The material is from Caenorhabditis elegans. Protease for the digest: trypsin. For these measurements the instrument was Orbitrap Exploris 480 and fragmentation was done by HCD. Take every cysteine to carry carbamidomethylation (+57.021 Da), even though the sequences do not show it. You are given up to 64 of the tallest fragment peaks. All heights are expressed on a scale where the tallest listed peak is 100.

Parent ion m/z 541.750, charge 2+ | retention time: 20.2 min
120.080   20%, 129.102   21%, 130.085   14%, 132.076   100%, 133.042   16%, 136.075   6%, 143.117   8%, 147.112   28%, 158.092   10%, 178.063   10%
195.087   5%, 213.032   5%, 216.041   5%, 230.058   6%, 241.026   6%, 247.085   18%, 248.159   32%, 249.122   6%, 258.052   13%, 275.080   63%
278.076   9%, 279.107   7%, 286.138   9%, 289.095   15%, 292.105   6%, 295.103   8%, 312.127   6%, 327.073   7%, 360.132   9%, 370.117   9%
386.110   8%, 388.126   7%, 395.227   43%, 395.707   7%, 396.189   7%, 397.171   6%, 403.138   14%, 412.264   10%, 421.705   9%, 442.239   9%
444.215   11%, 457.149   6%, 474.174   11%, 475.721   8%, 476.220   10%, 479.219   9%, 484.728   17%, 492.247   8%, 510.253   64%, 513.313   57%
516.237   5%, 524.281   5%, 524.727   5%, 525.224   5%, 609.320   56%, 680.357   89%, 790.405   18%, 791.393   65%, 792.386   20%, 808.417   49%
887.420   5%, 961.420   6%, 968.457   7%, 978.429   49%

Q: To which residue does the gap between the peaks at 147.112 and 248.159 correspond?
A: The distance between the peaks is 101.047, which fits the residue mass of threonine (T), 101.048.

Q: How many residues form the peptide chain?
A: Length: 9 residues.

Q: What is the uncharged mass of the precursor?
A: (m/z − 1.00728) × 2 = 1081.485 Da.

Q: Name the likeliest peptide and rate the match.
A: NCQAVDFTK
Probability correct: 0.99
Not ruled out: -

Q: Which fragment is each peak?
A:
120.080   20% immonium F, 129.102   21% y1-H2O, 130.085   14% y1-NH3, 132.076   100% ?, 133.042   16% immonium C(cam), 136.075   6% ?, 143.117   8% ?, 147.112   28% y1, 158.092   10% ?, 178.063   10% ?
195.087   5% ?, 213.032   5% ?, 216.041   5% ?, 230.058   6% ?, 241.026   6% ?, 247.085   18% a2, 248.159   32% y2, 249.122   6% internal FT, 258.052   13% b2-NH3, 275.080   63% b2
278.076   9% ?, 279.107   7% ?, 286.138   9% internal AVD, 289.095   15% internal CQ, 292.105   6% ?, 295.103   8% ?, 312.127   6% ?, 327.073   7% ?, 360.132   9% internal CQA, 370.117   9% ?
386.110   8% b3-NH3, 388.126   7% ?, 395.227   43% y3, 395.707   7% y7-H2O^2, 396.189   7% ?, 397.171   6% ?, 403.138   14% b3, 412.264   10% ?, 421.705   9% ?, 442.239   9% ?
444.215   11% ?, 457.149   6% b4-NH3, 474.174   11% b4, 475.721   8% y8-H2O^2, 476.220   10% ?, 479.219   9% ?, 484.728   17% y8^2, 492.247   8% y4-H2O, 510.253   64% y4, 513.313   57% ?
516.237   5% ?, 524.281   5% ?, 524.727   5% ?, 525.224   5% ?, 609.320   56% y5, 680.357   89% y6, 790.405   18% y7-H2O, 791.393   65% y7-NH3, 792.386   20% ?, 808.417   49% y7
887.420   5% ?, 961.420   6% ?, 968.457   7% ?, 978.429   49% ?